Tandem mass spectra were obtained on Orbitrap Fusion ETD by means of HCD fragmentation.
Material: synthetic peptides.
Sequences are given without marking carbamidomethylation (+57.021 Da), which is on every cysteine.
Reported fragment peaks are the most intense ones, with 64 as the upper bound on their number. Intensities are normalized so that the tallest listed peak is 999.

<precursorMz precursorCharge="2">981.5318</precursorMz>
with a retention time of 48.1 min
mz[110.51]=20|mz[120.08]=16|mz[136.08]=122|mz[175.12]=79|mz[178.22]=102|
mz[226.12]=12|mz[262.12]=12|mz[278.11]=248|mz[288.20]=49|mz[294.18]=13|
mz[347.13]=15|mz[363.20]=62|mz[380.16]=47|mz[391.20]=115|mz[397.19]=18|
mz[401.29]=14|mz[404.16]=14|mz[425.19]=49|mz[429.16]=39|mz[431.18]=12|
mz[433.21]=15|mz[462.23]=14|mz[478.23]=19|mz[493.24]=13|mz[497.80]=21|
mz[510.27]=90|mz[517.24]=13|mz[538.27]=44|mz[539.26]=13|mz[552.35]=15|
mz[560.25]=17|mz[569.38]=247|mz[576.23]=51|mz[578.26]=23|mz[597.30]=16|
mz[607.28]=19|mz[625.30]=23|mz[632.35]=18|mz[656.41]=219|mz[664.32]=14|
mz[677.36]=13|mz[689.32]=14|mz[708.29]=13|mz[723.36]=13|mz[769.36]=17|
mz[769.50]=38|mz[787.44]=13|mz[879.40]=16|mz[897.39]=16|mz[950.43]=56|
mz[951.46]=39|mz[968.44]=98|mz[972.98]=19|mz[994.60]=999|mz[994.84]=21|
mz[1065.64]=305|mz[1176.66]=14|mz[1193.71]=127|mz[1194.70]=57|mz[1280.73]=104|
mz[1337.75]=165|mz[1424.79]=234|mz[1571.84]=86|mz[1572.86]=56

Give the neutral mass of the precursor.
1961.049 Da, where the mass equals 2 times (m/z − 1.00728).

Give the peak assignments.
120.08 is imm. F, 136.08 is imm. Y, 175.12 is y(1)+, 226.12 is internal PQ, 278.11 is b(3)+, 288.20 is y(2)+, 363.20 is a(4)+, 391.20 is b(4)+, 401.29 is y(3)+, 497.80 is y(9)++, 510.27 is a(5)+, 538.27 is b(5)+, 539.26 is b(5)+ isotope, 552.35 is y(5)-NH3+, 569.38 is y(5)+, 597.30 is a(6)+, 607.28 is b(6)-H2O+, 625.30 is b(6)+, 632.35 is y(12)-NH3++, 656.41 is y(6)+, 769.36 is b(8)+, 769.50 is y(7)+, 879.40 is b(9)-H2O+, 950.43 is b(10)-H2O+, 968.44 is b(10)+, 994.60 is y(9)+, 1065.64 is y(10)+, 1193.71 is y(11)+, 1194.70 is y(11)+ isotope, 1280.73 is y(12)+, 1337.75 is y(13)+, 1424.79 is y(14)+, 1571.84 is y(15)+, 1572.86 is y(15)+ isotope

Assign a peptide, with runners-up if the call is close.
GGYLFSGSQAPQLSPALLR 0.99